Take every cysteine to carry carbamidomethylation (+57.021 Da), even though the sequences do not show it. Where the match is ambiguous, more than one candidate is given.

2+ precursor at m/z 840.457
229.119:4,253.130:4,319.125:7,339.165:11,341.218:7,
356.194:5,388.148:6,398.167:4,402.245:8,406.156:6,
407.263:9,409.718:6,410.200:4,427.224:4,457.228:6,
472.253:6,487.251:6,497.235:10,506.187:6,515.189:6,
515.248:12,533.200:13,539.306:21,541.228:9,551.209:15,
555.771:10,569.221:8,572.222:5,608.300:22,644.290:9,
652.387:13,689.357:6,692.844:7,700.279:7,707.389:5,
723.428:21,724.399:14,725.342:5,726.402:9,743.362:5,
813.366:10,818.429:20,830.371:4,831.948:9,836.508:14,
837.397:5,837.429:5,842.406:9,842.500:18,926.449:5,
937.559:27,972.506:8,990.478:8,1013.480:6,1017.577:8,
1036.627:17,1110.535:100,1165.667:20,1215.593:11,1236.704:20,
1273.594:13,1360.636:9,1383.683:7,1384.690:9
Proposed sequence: DLSQAEVTLAIHNLR
Certainty: 99%
Close rivals: none
Modifications: none; Calculated monoisotopic mass: 1678.9002 Da; Bonds covered: 10 of 14
Explained peaks: {"229.119": "b2", "402.245": "y3", "487.251": "a5", "497.235": "b5-18", "515.248": "b5", "539.306": "y4", "644.290": "b6", "652.387": "y5", "723.428": "y6", "725.342": "b7-18", "726.402": "y13^2", "743.362": "b7", "831.948": "precursor-17^2", "836.508": "y7", "937.559": "y8", "1036.627": "y9", "1165.667": "y10", "1236.704": "y11"}

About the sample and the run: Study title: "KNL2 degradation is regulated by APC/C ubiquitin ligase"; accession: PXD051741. Sample origin: Arabidopsis thaliana. The protein sample was treated with trypsin for digestion. Run on maXis.